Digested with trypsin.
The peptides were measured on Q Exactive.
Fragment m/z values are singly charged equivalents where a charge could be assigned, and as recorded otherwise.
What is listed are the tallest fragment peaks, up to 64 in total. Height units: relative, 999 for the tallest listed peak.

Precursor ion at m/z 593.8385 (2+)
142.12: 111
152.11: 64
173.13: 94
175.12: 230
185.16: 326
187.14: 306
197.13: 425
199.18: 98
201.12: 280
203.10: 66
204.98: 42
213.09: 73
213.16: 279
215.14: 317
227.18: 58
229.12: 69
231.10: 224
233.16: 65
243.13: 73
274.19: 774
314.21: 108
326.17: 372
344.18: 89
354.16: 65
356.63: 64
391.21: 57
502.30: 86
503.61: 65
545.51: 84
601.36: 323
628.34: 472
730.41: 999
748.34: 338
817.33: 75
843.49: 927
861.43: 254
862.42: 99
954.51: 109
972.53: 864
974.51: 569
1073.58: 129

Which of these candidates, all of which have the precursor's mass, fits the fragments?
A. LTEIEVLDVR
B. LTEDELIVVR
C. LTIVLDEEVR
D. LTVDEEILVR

A
Matches (b and y ions) = 10 for A, 7 for B, 5 for C and 6 for D.

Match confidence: almost certain
Marked peaks: 175.12 y1 | 185.16 VL-CO internal | 187.14 a2 | 197.13 b2-H2O | 201.12 EV-CO internal | 203.10 TE-CO internal | 213.09 TE-H2O internal | 213.16 VL internal | 215.14 b2 | 229.12 EV internal | 231.10 TE internal | 243.13 EI internal | 274.19 y2 | 326.17 b3-H2O | 344.18 b3 | 502.30 y4 | 601.36 y5 | 730.41 y6 | 843.49 y7 | 972.53 y8 | 1073.58 y9